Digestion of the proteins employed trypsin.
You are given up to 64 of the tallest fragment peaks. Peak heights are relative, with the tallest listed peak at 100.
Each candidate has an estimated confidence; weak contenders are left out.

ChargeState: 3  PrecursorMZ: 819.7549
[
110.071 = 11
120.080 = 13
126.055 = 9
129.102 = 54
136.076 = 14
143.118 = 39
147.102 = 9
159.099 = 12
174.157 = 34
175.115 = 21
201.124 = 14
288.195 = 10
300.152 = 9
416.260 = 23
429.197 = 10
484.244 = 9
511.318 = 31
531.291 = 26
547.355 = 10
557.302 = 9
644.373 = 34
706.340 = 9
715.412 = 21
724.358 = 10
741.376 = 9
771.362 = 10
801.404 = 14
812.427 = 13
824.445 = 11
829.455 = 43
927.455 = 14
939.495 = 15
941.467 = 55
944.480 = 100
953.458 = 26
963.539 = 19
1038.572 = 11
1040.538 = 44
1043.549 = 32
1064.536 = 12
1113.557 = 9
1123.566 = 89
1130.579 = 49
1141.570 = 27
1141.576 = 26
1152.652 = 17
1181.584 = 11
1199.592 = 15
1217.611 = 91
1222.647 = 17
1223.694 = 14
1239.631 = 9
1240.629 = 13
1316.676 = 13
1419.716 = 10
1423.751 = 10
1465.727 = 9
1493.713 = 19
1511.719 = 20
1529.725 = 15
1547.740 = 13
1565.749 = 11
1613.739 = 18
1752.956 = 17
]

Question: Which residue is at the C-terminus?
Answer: Arginine [R].

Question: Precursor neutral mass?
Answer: 2456.243 Da [(m/z − 1.00728) × 3].

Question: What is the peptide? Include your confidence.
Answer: AVEEKPASEVTVSSVDNALDQLR (prob. 0.98)

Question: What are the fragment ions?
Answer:
y_8: 944.480
y_11: 1217.611
b_11-H2O: 1123.566
b_9: 941.467
y_10: 1130.579
b_10: 1040.538
y_7: 829.455
a_2: 143.118
y_5: 644.373
y_9: 1043.549
y_4: 531.291
b_11: 1141.576
y_3: 416.260
y_6: 715.412
b_12-H2O: 1222.647
y_11-H2O: 1199.592
y_8-NH3: 927.455
internal VT: 201.124
y_12: 1316.676
b_8: 812.427
b_12: 1240.629
b_4: 429.197
b_5: 557.302
b_3: 300.152
y_10-NH3: 1113.557

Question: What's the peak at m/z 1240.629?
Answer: The signal at m/z 1240.629 corresponds to b_12, namely the first 12 residues (AVEEKPASEVTV), charge 1+.